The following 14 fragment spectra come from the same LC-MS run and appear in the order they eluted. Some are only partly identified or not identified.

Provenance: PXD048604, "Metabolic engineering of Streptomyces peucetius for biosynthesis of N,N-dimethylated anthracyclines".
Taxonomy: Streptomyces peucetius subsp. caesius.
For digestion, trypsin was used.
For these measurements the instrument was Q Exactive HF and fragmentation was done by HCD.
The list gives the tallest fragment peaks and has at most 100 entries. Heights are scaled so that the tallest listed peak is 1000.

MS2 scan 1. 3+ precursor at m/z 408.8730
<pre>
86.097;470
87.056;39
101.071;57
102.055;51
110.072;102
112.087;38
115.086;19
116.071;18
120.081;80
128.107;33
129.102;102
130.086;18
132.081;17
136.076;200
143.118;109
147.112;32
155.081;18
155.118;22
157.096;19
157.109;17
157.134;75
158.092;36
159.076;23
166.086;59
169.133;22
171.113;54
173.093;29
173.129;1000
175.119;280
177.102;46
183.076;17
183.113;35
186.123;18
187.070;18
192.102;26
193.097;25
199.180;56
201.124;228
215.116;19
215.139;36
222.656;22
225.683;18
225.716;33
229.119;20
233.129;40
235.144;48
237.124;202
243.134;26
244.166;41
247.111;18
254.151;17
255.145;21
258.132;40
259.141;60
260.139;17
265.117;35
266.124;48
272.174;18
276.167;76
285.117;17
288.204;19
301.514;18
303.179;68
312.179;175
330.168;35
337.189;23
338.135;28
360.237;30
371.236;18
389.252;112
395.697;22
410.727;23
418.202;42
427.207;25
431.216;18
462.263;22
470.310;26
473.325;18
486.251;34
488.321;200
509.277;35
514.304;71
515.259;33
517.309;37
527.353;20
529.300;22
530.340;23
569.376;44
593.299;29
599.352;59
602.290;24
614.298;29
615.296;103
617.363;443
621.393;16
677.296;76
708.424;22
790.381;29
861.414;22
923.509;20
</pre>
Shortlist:
1) TYVALSYDHR	0.85
Modified residues: none
Formula: C55H81N15O17
Bond coverage: 7 of 9
Protein: Dihydrolipoamide acetyltransferase component of pyruvate dehydrogenase complex (sucB, A0ABY6I6W8)
Peptide ends: one end was not made by the enzyme
Ion assignments: 175.119: y1 +R, 312.179: y2 +H, 427.207: y3 +D, 677.296: y5 +SY, 790.381: y6 +L, 395.697: y6²⁺, 861.414: y7 +A, 431.216: y7²⁺, 265.117: b2 +TY, 157.109: y1-H2O, 158.092: y1-NH3, 247.111: b2-H2O, 237.124: a2, 86.097: immonium L/I, 110.072: immonium H, 112.087: immonium R-NH3, 136.076: immonium Y

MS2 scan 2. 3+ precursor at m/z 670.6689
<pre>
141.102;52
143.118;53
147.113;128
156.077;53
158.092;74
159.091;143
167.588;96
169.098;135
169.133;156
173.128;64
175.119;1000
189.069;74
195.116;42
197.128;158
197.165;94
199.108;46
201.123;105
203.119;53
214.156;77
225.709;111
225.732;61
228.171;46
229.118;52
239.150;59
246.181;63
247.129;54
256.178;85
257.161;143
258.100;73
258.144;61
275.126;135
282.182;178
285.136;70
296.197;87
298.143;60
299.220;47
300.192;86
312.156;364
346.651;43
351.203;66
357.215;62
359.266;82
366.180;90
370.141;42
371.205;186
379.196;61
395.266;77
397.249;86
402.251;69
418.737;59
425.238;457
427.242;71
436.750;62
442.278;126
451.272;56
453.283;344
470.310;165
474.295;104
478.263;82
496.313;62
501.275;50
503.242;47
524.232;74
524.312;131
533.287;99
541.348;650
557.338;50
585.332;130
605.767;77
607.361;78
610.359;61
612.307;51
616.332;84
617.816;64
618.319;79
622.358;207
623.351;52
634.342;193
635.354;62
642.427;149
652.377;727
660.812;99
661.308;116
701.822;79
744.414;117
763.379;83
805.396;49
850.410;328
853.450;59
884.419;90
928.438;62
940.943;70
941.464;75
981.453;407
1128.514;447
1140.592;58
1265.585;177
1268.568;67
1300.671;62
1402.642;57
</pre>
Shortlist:
1) KLDLHHHFMSETMVQR isolated at M+1	0.99
Modified residues: none
Formula: C87H137N27O24S2
Bond coverage: 13 of 15
Ion assignments: 175.119: y1 +R, 402.251: y3 +VQ, 533.287: y4 +M, 634.342: y5 +T, 763.379: y6 +E, 850.410: y7 +S, 981.453: y8 +M, 1128.514: y9 +F, 1265.585: y10 +H, 1402.642: y11 +H, 701.822: y11²⁺, 884.419: y14²⁺ +DLH, 940.943: y15²⁺ +L, 357.215: b3 +KLD, 607.361: b5 +LH, 744.414: b6 +H, 158.092: y1-NH3, 616.332: y5-H2O, 366.180: int. DLH, 503.242: int. DLHH

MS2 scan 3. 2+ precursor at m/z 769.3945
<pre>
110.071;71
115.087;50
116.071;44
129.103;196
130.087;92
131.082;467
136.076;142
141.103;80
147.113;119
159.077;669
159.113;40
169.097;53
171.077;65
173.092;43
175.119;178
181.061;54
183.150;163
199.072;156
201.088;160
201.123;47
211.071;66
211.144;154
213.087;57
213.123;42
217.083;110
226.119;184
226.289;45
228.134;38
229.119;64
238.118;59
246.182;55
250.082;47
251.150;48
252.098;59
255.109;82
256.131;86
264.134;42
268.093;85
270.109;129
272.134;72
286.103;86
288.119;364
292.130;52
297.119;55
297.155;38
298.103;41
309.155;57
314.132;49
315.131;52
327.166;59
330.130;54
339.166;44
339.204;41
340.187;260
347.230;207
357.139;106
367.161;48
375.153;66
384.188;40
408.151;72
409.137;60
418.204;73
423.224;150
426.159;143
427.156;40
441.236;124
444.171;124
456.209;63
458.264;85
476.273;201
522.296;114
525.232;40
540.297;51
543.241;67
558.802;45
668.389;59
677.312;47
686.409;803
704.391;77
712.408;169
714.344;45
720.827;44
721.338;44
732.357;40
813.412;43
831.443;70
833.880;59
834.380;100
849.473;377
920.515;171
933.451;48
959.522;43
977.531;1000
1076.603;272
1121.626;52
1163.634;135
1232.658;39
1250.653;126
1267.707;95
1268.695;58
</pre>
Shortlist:
1) SAESSVGAYPIETVK	0.99
Modified residues: none
Formula: C67H108N16O25
Bond coverage: 12 of 14
Protein: Pyruvate kinase (pyk, A0ABY6IF33)
Peptide ends: one end was not made by the enzyme
Ion assignments: 147.113: y1 +K, 246.182: y2 +V, 347.230: y3 +T, 476.273: y4 +E, 686.409: y6 +PI, 849.473: y7 +Y, 920.515: y8 +A, 977.531: y9 +G, 1076.603: y10 +V, 1163.634: y11 +S, 159.077: b2 +SA, 288.119: b3 +E, 375.153: b4 +S, 129.103: y1-H2O, 130.087: y1-NH3, 458.264: y4-H2O, 959.522: y9-H2O, 1232.658: y12-H2O, 270.109: b3-H2O, 357.139: b4-H2O, 444.171: b5-H2O, 543.241: b6-H2O, 131.082: a2, 173.092: int. AE-CO, 183.150: int. PI-CO, 199.072: int. ES-H2O, 201.088: int. AE, 201.123: int. TV, 211.144: int. PI, 217.083: int. ES, 228.134: int. VGA, 292.130: int. GAY, 340.187: int. PIE, 441.236: int. PIET, 136.076: immonium Y

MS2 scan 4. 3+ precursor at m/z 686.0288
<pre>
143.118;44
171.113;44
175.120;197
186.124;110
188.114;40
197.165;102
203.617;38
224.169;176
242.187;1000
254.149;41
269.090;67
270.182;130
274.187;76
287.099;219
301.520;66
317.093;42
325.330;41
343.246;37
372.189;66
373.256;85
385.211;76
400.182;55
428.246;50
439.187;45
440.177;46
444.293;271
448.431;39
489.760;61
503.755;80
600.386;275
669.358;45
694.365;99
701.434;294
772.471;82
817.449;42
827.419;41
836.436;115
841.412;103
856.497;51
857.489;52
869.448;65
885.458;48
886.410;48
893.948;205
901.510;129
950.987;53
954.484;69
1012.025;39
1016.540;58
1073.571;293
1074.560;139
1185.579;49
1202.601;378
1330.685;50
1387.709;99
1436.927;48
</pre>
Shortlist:
1) (cam)-VLDGNLGKEGDEATGVAVVR	0.70
Ion assignments: 175.120: y1 +R, 274.187: y2 +V, 373.256: y3 +V, 444.293: y4 +A, 600.386: y6 +GV, 701.434: y7 +T, 772.471: y8 +A, 901.510: y9 +E, 1016.540: y10 +D, 1073.571: y11 +G, 1202.601: y12 +E, 1330.685: y13 +K, 1387.709: y14 +G, 694.365: y14²⁺, 836.436: y17²⁺ +GNL, 893.948: y18²⁺ +D, 270.182: b2 +(cam)-VL, 385.211: b3 +D, 669.358: b6 +GNL, 1185.579: y12-NH3, 827.419: y17-H2O²⁺, 242.187: a2, 143.118: int. LG-CO, 171.113: int. LG, 186.124: int. GK, 287.099: int. DGN, 372.189: int. GKEG, 400.182: int. LDGN

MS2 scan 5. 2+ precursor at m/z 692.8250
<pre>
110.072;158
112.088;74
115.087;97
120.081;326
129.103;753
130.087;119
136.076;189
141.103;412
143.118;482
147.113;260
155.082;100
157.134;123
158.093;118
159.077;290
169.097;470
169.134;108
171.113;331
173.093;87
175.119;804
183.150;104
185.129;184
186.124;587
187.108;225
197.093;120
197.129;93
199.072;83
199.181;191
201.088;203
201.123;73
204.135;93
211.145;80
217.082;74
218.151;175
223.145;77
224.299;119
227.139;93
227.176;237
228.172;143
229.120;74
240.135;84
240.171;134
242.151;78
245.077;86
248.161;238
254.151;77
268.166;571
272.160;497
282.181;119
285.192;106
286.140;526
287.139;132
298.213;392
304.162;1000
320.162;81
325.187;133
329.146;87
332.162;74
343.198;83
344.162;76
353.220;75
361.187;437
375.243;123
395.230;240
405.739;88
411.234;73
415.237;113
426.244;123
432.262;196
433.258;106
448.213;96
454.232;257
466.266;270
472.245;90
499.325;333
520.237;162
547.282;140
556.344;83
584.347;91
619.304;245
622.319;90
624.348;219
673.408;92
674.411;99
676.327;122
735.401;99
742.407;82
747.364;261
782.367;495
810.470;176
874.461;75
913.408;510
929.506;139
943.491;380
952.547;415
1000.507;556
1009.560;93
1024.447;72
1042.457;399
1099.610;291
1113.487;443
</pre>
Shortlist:
1) TGLAEMYVTDER	0.99
Modified residues: none
Formula: C58H93N15O22S
Bond coverage: 9 of 11
Peptide ends: one end was not made by the enzyme
Ion assignments: 175.119: y1 +R, 304.162: y2 +E, 520.237: y4 +TD, 619.304: y5 +V, 782.367: y6 +Y, 913.408: y7 +M, 1042.457: y8 +E, 1113.487: y9 +A, 159.077: b2 +TG, 272.160: b3 +L, 343.198: b4 +A, 472.245: b5 +E, 158.093: y1-NH3, 287.139: y2-NH3, 1024.447: y8-H2O, 254.151: b3-H2O, 325.187: b4-H2O, 454.232: b5-H2O, 242.151: int. GLA, 112.088: immonium R-NH3, 136.076: immonium Y

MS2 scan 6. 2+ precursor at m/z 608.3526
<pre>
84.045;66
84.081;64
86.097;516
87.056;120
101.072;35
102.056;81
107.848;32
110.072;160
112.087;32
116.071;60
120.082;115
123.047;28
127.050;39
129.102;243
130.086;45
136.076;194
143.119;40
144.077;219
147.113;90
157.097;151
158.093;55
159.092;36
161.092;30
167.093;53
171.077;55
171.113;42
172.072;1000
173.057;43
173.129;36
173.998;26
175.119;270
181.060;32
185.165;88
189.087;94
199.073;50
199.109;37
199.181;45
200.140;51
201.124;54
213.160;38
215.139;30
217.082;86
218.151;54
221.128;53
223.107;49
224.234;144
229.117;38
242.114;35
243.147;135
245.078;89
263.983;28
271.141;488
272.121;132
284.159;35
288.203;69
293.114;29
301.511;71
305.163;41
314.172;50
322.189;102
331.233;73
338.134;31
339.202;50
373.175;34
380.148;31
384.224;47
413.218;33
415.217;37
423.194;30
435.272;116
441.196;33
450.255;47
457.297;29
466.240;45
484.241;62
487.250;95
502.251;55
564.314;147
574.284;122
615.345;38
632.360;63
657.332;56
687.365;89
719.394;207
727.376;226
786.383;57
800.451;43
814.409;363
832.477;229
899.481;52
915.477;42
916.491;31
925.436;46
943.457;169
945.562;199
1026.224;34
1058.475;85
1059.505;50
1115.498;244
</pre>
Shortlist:
1) (cam)-GGVILSTAELAK	0.75
Ion assignments: 147.113: y1 +K, 218.151: y2 +A, 331.233: y3 +L, 632.360: y6 +TAE, 719.394: y7 +S, 832.477: y8 +L, 945.562: y9 +I, 172.072: b2 +(cam)-GG, 271.141: b3 +V, 384.224: b4 +I, 129.102: y1-H2O, 130.086: y1-NH3, 200.140: y2-H2O, 201.124: y2-NH3, 87.056: a1, 144.077: a2, 243.147: a3, 314.172: int. AEL, 415.217: int. TAEL, 84.045: immonium E-H2O, 84.081: immonium K-NH3, 86.097: immonium L/I, 102.056: immonium E

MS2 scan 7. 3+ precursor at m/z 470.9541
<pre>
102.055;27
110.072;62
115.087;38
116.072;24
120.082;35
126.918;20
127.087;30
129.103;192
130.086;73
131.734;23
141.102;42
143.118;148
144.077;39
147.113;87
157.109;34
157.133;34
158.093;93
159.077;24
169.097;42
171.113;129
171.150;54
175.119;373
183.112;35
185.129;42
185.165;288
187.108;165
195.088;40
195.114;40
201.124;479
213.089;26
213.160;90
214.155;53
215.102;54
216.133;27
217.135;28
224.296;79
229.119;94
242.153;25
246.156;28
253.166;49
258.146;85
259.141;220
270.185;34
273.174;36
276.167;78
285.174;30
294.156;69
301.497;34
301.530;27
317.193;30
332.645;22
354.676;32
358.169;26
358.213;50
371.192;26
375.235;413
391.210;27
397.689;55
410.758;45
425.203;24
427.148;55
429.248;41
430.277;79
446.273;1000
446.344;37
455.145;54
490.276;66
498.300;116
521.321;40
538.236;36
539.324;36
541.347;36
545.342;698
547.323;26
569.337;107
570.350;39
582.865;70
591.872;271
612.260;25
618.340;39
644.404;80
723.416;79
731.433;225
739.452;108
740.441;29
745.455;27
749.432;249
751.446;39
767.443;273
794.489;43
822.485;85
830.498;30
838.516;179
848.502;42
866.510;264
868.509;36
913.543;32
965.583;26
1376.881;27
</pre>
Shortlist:
1) ALSAAVAPK(cam)VATVR	0.60
2) (cam)-ALSAAVAPKVATVR	0.05
Ion assignments (top candidate): 175.119: y1 +R, 375.235: y3 +TV, 446.273: y4 +A, 545.342: y5 +V, 273.174: y5²⁺, 570.350: y11²⁺, 185.129: b2 +AL, 866.510: b9, 965.583: b10 +V, 569.337: b12²⁺ +AT, 157.109: y1-H2O, 158.093: y1-NH3, 358.213: y3-NH3, 429.248: y4-NH3, 848.502: b9-H2O, 157.133: a2, 838.516: a9

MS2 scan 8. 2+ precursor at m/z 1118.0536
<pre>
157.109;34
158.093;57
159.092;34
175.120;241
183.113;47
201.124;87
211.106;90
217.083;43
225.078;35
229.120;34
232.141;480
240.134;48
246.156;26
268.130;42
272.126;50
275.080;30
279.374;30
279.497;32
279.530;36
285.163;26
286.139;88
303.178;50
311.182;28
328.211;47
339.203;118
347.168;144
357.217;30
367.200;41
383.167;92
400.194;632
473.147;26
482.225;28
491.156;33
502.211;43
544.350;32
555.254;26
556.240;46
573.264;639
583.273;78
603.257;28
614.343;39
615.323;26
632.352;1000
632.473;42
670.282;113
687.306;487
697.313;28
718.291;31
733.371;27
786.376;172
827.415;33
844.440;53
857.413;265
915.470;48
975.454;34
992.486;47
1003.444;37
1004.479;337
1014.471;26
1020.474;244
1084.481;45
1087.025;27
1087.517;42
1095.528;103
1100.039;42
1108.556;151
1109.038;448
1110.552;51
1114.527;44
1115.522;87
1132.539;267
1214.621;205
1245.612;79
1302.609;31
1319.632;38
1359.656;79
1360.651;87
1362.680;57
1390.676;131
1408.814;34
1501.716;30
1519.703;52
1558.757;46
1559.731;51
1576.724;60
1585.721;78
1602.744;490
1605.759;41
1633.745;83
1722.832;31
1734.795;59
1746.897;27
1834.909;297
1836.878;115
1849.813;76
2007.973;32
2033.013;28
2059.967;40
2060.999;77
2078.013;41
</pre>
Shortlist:
1) RAGDLYGGTEPTTAPDWSLAR isolated at M+1	0.99
Modified residues: none
Formula: C97H148N28O33
Bond coverage: 11 of 20
Ion assignments: 175.120: y1 +R, 246.156: y2 +A, 632.352: y5 +WSL, 844.440: y7 +PD, 915.470: y8 +A, 1214.621: y11 +PTT, 1501.716: y14 +GTE, 1558.757: y15 +G, 1834.909: y17 +LY, 975.454: y18²⁺ +D, 2078.013: y20 +AG, 285.163: b3 +RAG, 400.194: b4 +D, 733.371: b7 +LYG, 1020.474: b10 +GTE, 1319.632: b13 +PTT, 1390.676: b14 +A, 1602.744: b16 +PD, 2059.967: b20, 157.109: y1-H2O, 158.093: y1-NH3, 614.343: y5-H2O, 615.323: y5-NH3, 827.415: y7-NH3, 383.167: b4-NH3, 1003.444: b10-NH3, 1302.609: b13-NH3, 1585.721: b16-NH3, 992.486: a10, 1108.556: precursor-H2O²⁺, 1109.038: precursor-NH3²⁺, 183.113: int. SL-H2O, 201.124: int. SL, 229.120: int. DL, 286.139: int. GDL, 583.273: int. PTTAPD, 159.092: immonium W

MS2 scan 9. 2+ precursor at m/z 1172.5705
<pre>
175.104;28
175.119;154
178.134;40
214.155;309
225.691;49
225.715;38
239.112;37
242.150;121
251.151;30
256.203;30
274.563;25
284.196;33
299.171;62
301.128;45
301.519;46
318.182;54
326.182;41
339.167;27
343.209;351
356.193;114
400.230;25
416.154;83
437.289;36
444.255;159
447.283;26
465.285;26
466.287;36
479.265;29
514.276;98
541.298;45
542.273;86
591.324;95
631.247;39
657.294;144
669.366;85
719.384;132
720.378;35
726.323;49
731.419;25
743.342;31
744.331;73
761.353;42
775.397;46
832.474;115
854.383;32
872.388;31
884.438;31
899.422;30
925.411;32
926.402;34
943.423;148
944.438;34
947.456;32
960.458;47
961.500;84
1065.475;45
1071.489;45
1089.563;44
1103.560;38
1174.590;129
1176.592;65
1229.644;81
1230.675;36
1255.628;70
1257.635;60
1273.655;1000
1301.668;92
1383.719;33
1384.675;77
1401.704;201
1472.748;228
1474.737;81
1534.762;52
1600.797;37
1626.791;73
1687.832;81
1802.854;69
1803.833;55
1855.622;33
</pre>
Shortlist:
1) (cam)-ALGGWDSQAQPSQEIQFTPAR	0.70
Ion assignments: 175.119: y1 +R, 343.209: y3 +PA, 444.255: y4 +T, 591.324: y5 +F, 719.384: y6 +Q, 832.474: y7 +I, 961.500: y8 +E, 1089.563: y9 +Q, 1176.592: y10 +S, 1273.655: y11 +P, 1401.704: y12 +Q, 1472.748: y13 +A, 1600.797: y14 +Q, 1687.832: y15 +S, 1802.854: y16 +D, 242.150: b2 +(cam)-AL, 299.171: b3 +G, 356.193: b4 +G, 542.273: b5 +W, 657.294: b6 +D, 744.331: b7 +S, 872.388: b8 +Q, 943.423: b9 +A, 1071.489: b10 +Q, 326.182: y3-NH3, 1255.628: y11-H2O, 1383.719: y12-H2O, 1384.675: y12-NH3, 726.323: b7-H2O, 854.383: b8-H2O, 925.411: b9-H2O, 926.402: b9-NH3, 214.155: a2, 514.276: a5, 301.128: int. GGW, 416.154: int. GGWD

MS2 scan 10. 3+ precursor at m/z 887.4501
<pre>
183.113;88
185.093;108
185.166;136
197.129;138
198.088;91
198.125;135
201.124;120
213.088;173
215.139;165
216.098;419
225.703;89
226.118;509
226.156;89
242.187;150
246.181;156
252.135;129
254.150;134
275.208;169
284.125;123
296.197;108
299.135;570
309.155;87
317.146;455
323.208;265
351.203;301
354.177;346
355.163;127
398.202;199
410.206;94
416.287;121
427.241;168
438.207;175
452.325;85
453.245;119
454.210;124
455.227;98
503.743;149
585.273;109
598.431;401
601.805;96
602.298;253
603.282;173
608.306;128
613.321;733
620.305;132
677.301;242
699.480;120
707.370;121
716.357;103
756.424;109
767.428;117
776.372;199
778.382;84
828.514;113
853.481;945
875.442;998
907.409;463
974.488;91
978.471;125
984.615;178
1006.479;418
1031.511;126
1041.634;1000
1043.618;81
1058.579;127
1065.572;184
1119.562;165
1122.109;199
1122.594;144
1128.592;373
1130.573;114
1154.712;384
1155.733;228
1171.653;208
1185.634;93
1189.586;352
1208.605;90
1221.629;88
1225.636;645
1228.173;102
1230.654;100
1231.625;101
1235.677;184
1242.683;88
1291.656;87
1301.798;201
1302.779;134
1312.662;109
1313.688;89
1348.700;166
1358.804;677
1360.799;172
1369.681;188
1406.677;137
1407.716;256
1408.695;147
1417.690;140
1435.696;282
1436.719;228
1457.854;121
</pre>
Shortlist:
1) RYNAGDVMVITAGSPPGVPGTTNMVR	0.90
Modified residues: none
Formula: C113H186N34O36S2
Bond coverage: 12 of 25
Peptide ends: one end was not made by the enzyme
Ion assignments: 778.382: y7, 875.442: y8 +P, 1031.511: y10 +GV, 1128.592: y11 +P, 1225.636: y12 +P, 613.321: y12²⁺, 1312.662: y13 +S, 1369.681: y14 +G, 677.301: b6, 776.372: b7 +V, 907.409: b8 +M, 454.210: b8²⁺, 1006.479: b9 +V, 503.743: b9²⁺, 1119.562: b10 +I, 1291.656: b12 +TA, 1435.696: b14 +GS, 602.298: y5-H2O, 603.282: y5-NH3, 1208.605: y12-NH3, 601.805: b11-H2O²⁺, 1417.690: b14-H2O, 198.088: int. AGS-H2O, 216.098: int. AGS, 252.135: int. PPG, 254.150: int. PGV, 299.135: int. TTN-H2O, 317.146: int. TTN, 351.203: int. PPGV

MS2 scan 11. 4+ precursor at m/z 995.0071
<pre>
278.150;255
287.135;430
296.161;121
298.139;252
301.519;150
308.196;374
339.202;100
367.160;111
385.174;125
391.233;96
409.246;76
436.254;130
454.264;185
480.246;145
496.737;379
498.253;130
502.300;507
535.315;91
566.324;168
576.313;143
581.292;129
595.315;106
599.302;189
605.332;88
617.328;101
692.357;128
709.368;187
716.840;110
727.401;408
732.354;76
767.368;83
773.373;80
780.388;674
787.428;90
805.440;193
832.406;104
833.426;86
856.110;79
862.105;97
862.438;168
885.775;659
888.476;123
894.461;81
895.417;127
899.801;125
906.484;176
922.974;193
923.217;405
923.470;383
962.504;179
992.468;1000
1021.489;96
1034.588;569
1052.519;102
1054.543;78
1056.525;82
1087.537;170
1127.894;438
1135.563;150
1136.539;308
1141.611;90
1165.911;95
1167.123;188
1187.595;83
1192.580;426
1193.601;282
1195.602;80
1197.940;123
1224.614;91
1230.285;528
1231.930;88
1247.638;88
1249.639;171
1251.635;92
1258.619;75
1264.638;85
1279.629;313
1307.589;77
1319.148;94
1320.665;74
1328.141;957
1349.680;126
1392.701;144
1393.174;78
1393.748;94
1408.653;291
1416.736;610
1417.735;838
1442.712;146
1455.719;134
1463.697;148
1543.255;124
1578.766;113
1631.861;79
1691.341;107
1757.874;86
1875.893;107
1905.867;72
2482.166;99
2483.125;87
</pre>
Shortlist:
1) GQ(deam)TPPIPEASITKPPSAELRPGQVDTDSLPDYDVLDR isolated at M+1	0.65
2) GQTPPIPEASITKPPSAELRPGQVDTDSLPDYDVLDR isolated at M+2	0.25
Protein: Glutamine-dependent NAD(+) synthetase (nadE, A0ABY6I461)
Ion assignments (top candidate): 502.300: y4, 617.328: y5 +D, 780.388: y6 +Y, 895.417: y7 +D, 992.468: y8 +P, 496.737: y8²⁺, 1192.580: y10 +SL, 1307.589: y11 +D, 1408.653: y12 +T, 1087.537: y19²⁺, 1187.595: y21²⁺ +AE, 1279.629: y23²⁺ +PS, 1328.141: y24²⁺ +P, 885.775: y24³⁺, 1442.712: y26²⁺ +TK, 1052.519: y29³⁺ +ASI, 1691.341: y31²⁺ +PE, 1127.894: y31³⁺, 1197.940: y33³⁺ +PI, 1230.285: y34³⁺ +P, 922.974: y34⁴⁺, 385.174: b4, 595.315: b6 +PI, 692.357: b7 +P, 1193.601: b12, 1392.701: b27²⁺, 1319.148: y24-H2O²⁺, 367.160: b4-H2O, 278.150: int. TPP-H2O, 296.161: int. TPP, 298.139: int. PEA, 308.196: int. PPI, 409.246: int. TPPI, 498.253: int. PEASI, 599.302: int. PEASIT, 605.332: int. PPIPEA, 923.217: y34⁴⁺+i, 923.470: y34⁴⁺+2i

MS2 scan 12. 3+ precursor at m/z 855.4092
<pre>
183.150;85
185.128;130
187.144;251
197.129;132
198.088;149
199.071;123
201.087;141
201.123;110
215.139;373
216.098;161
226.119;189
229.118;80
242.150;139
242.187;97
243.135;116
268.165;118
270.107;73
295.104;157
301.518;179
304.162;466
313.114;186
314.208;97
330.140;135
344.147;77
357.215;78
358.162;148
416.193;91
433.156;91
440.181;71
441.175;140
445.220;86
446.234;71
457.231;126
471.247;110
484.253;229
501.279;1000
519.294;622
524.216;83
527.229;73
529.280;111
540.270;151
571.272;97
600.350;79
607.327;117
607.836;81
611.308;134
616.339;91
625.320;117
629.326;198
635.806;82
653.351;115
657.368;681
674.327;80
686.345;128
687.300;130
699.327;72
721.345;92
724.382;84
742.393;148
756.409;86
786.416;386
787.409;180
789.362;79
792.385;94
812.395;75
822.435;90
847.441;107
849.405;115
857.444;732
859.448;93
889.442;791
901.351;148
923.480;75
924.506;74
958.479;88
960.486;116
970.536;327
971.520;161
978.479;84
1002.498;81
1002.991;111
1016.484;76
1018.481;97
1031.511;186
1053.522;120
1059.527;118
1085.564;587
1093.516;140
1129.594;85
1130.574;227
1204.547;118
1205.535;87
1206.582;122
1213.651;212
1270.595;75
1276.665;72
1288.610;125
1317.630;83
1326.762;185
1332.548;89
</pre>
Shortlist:
1) QSNQTNMDWMLKDLAEGVPQTR isolated at M+2	0.75
2) QSNQTN(deam)MDWMLKDLAEGVPQTR isolated at M+1	0.25
Protein: Roadblock/LC7 domain-containing protein (OGH68_12045, A0ABY6I7D1)
Ion assignments (top candidate): 501.279: y4, 600.350: y5 +V, 657.368: y6 +G, 786.416: y7 +E, 857.444: y8 +A, 970.536: y9 +L, 1085.564: y10 +D, 1213.651: y11 +K, 607.327: y11²⁺, 1326.762: y12 +L, 822.435: y14²⁺ +WM, 1002.498: y17²⁺ +NMD, 216.098: b2 +QS, 330.140: b3 +N, 484.253: y4-NH3, 198.088: b2-H2O, 199.071: b2-NH3, 313.114: b3-NH3, 440.181: b4-H2O, 441.175: b4-NH3, 901.351: b8-H2O, 1332.548: b11-NH3, 357.215: int. LKD, 433.156: int. MDW, 1002.991: y17²⁺+i

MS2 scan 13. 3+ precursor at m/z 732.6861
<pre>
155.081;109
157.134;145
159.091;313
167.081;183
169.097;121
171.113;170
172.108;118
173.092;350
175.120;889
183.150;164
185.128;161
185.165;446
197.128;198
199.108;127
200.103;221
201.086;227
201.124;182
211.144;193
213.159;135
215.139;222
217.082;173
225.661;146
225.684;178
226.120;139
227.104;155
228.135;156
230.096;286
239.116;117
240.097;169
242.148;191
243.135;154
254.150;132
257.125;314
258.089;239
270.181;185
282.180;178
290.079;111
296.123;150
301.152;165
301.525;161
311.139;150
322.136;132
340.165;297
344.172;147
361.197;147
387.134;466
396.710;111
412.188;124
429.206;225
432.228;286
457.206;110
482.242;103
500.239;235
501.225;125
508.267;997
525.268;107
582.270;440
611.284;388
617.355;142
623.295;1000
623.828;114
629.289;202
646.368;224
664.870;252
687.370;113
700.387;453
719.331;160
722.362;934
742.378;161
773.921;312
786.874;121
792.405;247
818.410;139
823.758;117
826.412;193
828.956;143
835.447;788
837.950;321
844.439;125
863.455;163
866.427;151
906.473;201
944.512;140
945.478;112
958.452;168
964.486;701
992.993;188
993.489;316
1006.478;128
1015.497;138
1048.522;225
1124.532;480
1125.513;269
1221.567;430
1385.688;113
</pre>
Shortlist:
1) TAQQAEIDTPC(cam)ELIDFWR isolated at M+3	0.99
Modified residues: carbamidomethylation on C11
Formula: C96H145N25O32S
Bond coverage: 11 of 17
Protein: L-glutamate gamma-semialdehyde dehydrogenase (pruA, A0ABY6IC57)
Ion assignments: 175.120: y1 +R, 361.197: y2 +W, 508.267: y3 +F, 623.295: y4 +D, 173.092: b2 +TA, 301.152: b3 +Q, 429.206: b4 +Q, 500.239: b5 +A, 629.289: b6 +E, 742.378: b7 +I, 958.452: b9 +DT, 344.172: y2-NH3, 155.081: b2-H2O, 412.188: b4-NH3, 482.242: b5-H2O, 611.284: b6-H2O, 387.134: int. PC(cam)E, 457.206: int. QQAE, 159.091: immonium W

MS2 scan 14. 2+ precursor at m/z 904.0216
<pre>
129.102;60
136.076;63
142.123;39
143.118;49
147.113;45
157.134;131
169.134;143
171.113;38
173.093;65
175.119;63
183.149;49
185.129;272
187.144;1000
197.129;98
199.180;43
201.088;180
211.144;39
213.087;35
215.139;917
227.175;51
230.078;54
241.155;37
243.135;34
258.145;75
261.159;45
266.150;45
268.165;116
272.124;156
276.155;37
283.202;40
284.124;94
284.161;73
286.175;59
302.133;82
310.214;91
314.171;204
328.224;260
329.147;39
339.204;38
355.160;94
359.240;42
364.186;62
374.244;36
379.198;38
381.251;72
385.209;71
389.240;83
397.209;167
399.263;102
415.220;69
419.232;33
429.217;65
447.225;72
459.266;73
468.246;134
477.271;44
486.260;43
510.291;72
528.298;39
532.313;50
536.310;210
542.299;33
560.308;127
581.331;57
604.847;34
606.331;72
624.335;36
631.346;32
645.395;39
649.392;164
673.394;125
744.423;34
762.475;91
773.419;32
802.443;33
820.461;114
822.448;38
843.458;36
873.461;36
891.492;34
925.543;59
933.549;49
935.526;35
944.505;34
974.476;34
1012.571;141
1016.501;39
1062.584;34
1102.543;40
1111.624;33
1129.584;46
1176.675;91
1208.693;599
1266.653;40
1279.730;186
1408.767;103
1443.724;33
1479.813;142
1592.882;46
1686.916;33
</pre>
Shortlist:
1) TVVPQAPVSYLLFLEK isolated at M+3	0.85
2) TVVPQ(deam)APVSYLLFLEK isolated at M+2	0.10
Modified residues: none
Formula: C87H138N18O23
Bond coverage: 10 of 15
Protein: Uncharacterized protein (OGH68_24900, A0ABY6IBX6)
Ion assignments (top candidate): 147.113: y1 +K, 276.155: y2 +E, 389.240: y3 +L, 536.310: y4 +F, 649.392: y5 +L, 762.475: y6 +L, 925.543: y7 +Y, 1012.571: y8 +S, 1208.693: y10 +PV, 604.847: y10²⁺, 1279.730: y11 +A, 129.102: y1-H2O, 258.145: y2-H2O, 136.076: immonium Y